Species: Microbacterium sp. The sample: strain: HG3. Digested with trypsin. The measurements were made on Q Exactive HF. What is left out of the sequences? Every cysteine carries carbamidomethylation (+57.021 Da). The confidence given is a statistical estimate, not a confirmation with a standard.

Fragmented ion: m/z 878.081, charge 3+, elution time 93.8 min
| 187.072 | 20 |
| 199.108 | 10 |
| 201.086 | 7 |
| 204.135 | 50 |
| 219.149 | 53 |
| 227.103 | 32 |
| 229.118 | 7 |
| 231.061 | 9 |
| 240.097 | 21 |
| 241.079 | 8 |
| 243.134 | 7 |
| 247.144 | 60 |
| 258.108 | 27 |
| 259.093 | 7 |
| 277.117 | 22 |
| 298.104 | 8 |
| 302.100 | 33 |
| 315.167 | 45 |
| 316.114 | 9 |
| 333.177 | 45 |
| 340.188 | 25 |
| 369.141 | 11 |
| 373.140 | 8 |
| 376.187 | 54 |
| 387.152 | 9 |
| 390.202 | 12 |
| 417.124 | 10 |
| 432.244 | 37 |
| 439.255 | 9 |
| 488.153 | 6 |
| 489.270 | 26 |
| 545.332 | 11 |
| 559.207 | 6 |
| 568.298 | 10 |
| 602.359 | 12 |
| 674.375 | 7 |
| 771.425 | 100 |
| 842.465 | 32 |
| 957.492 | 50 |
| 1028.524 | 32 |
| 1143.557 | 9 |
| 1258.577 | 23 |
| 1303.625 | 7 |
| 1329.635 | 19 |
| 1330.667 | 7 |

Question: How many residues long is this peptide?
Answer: It has 24 residues.

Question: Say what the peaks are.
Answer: 204.135 [y2] | 333.177 [y3] | 432.244 [y4] | 545.332 [y5] | 674.375 [y6] | 771.425 [y7] | 842.465 [y8] | 957.492 [y9] | 1028.524 [y10] | 1143.557 [y11] | 1258.577 [y12] | 1329.635 [y13] | 247.144 [b2] | 376.187 [b3] | 489.270 [b4] | 602.359 [b5] | 1303.625 [b11] | 315.167 [y3-H2O] | 219.149 [a2] | 187.072 [int(DA)] | 199.108 [int(PE-CO)] | 201.086 [int(AE)] | 227.103 [int(PE)] | 229.118 [int(LD)] | 231.061 [int(DD)] | 240.097 [int(EQ-H2O)] | 243.134 [int(EL)] | 258.108 [int(EQ)] | 259.093 [int(EE)] | 277.117 [int(FE)] | 298.104 [int(DAE-H2O)] | 302.100 [int(ADD)] | 316.114 [int(DAE)] | 340.188 [int(PEL)] | 369.141 [int(EEQ-H2O)] | 387.152 [int(EEQ)] | 390.202 [int(FEL)] | 417.124 [int(DDAD)] | 439.255 [int(PELV)] | 568.298 [int(PELVE)]

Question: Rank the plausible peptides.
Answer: VFELLDAEEQEADDADAPELVEGK
Confidence: confident, 99%

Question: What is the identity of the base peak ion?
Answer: Ion y7 is the peak at m/z 771.425: the last 7 residues (PELVEGK), charge 1+.

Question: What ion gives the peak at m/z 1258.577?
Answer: Ion y12 is the peak at m/z 1258.577: the last 12 residues (DDADAPELVEGK), charge 1+.